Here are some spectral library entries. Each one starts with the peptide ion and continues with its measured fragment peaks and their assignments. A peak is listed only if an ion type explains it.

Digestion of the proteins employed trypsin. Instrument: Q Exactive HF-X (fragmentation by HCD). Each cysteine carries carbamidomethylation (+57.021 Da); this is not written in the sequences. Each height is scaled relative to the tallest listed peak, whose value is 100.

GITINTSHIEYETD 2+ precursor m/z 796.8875
[102.057, 8] E immonium,
[110.073, 28] H immonium,
[134.047, 30] y1,
[136.078, 26] Y immonium,
[143.120, 50] a2,
[171.115, 29] b2,
[187.147, 27] int(IT-CO),
[213.090, 8] int(ET-H2O),
[215.142, 12] int(IT),
[216.101, 5] int(NT),
[217.084, 15] y2-H2O,
[228.137, 5] int(IN),
[231.100, 7] int(ET),
[235.096, 100] y2,
[254.153, 27] b3-H2O,
[265.122, 8] int(EY-CO),
[272.163, 42] b3,
[293.117, 15] int(EY),
[346.129, 11] y3-H2O,
[367.238, 14] b4-H2O,
[394.167, 6] int(YET),
[509.192, 7] y4-H2O,
[824.439, 9] b8,
[937.520, 14] b9,
[1066.567, 24] b10,
[1190.515, 6] y10-H2O,
[1208.520, 11] y10,
[1229.632, 13] b11,
[1358.676, 17] b12,
[1359.678, 17] b12 iso1
Chance of being right: 0.99

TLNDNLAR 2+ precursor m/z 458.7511
[175.121, 10] y1,
[187.147, 100] a2,
[197.131, 4] b2-H2O,
[215.142, 15] b2,
[246.160, 5] y2,
[343.165, 4] int(LND),
[359.244, 3] y3,
[473.289, 14] y4,
[588.318, 12] y5,
[685.337, 11] y6-NH3,
[702.362, 72] y6,
[815.448, 4] y7
Chance of being right: 0.99

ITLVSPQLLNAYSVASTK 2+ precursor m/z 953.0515
[101.073, 7] Q immonium,
[129.104, 10] y1-H2O,
[136.078, 13] Y immonium,
[147.115, 11] y1,
[185.168, 13] int(LV-CO),
[187.111, 9] int(VS),
[187.147, 11] a2,
[197.131, 31] b2-H2O,
[213.162, 10] int(LV),
[215.142, 38] b2,
[226.122, 15] int(PQ),
[228.137, 11] int(LN),
[282.184, 6] int(LVS-H2O),
[300.196, 13] int(LVS),
[310.216, 100] b3-H2O,
[314.211, 16] int(TLV),
[328.227, 29] b3,
[335.196, 12] y3,
[339.207, 11] int(PQL),
[397.250, 19] int(LVSP),
[399.302, 16] a4,
[401.244, 12] int(TLVS),
[406.236, 15] y4,
[426.242, 7] int(SPQL),
[427.299, 14] b4,
[452.296, 7] int(PQLL),
[496.320, 11] b5-H2O,
[505.306, 6] y5,
[514.330, 11] b5,
[592.340, 13] y6,
[687.874, 5] y13-NH3++,
[696.389, 51] y13++,
[739.906, 12] y14++,
[755.403, 13] y7,
[826.440, 13] y8,
[940.486, 32] y9,
[1053.570, 29] y10,
[1166.661, 19] y11,
[1294.727, 7] y12,
[1391.771, 94] y13,
[1478.806, 60] y14,
[1577.868, 10] y15
Chance of being right: 0.99

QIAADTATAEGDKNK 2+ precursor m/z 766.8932
[147.115, 6] y1,
[214.158, 55] a2,
[224.143, 7] b2-H2O,
[242.153, 22] b2,
[261.159, 11] y2,
[295.181, 8] b3-H2O,
[296.165, 15] b3-NH3,
[313.190, 13] b3,
[366.214, 5] b4-H2O,
[367.204, 6] b4-NH3,
[389.254, 7] y3,
[561.304, 11] y5,
[583.280, 10] b6-NH3,
[610.802, 7] y12++,
[646.314, 18] y13++,
[690.348, 8] y6,
[755.360, 6] b8-NH3,
[757.885, 82] precursor-H2O++,
[758.383, 100] precursor-NH3++,
[761.382, 10] y7,
[862.441, 25] y8,
[933.479, 11] y9,
[1034.514, 21] y10,
[1149.553, 13] y11,
[1220.593, 16] y12,
[1291.631, 40] y13
Chance of being right: 0.99

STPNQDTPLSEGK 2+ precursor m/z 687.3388
[129.104, 19] y1-H2O,
[130.088, 3] y1-NH3,
[147.115, 8] y1,
[161.094, 8] a2,
[184.110, 3] int(PN-CO),
[186.125, 2] y2-H2O,
[189.089, 8] b2,
[204.137, 11] y2,
[212.106, 18] int(PN),
[315.169, 2] y3-H2O,
[333.180, 3] y3,
[340.166, 8] int(PNQ),
[420.215, 9] y4,
[455.195, 7] int(PNQD),
[544.772, 3] y10++,
[556.247, 3] int(PNQDT),
[584.295, 6] y11-H2O++,
[584.787, 14] y11-NH3++,
[593.299, 100] y11++,
[630.356, 18] y6,
[643.824, 2] y12++,
[678.334, 5] precursor-H2O++,
[731.404, 11] y7,
[846.430, 13] y8,
[956.483, 1] y9-H2O,
[957.468, 4] y9-NH3,
[974.492, 11] y9,
[1088.538, 10] y10,
[1185.591, 11] y11
Chance of being right: 0.99